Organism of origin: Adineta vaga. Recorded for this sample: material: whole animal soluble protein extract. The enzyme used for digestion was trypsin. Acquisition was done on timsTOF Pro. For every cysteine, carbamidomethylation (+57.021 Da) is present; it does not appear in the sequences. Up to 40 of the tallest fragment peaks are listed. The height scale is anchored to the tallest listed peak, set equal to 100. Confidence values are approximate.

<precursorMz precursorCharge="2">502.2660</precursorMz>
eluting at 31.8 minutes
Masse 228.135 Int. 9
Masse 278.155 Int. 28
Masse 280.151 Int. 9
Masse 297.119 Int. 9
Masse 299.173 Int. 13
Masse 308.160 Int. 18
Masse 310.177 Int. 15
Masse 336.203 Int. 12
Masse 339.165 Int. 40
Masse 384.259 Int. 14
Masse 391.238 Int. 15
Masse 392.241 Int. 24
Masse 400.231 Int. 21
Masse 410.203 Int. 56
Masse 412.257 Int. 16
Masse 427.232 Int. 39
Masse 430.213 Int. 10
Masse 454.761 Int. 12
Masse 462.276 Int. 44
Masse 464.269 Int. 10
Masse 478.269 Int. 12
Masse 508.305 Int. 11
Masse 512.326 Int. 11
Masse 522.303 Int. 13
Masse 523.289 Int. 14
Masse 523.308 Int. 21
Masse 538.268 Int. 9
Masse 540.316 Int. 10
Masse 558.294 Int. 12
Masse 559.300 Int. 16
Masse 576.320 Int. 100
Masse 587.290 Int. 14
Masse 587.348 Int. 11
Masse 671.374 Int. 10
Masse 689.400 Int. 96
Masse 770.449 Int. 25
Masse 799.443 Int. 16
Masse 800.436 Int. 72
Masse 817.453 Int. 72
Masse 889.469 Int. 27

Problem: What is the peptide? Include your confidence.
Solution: GEQLNALMK
How sure: confident

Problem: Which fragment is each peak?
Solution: y2 (278.155), y3 (391.238), y4 (462.276), y5 (576.320), y6 (689.400), y7 (817.453), y5-NH3 (559.300), y5-NH3 2+ (280.151), y7-NH3 (800.436), b3-H2O (297.119), b4-H2O (410.203), internal-LN (228.135), internal-LNA (299.173), internal-LNAL (412.257), internal-QLNA (427.232), internal-NALM (430.213)

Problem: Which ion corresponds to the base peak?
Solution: The signal at m/z 576.320 corresponds to y5, namely the last 5 residues (NALMK), charge 1+.

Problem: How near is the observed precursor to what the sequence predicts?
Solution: With a calculated m/z of 502.2657, the error comes to +0.6 ppm.

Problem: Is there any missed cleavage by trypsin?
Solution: Zero missed sites.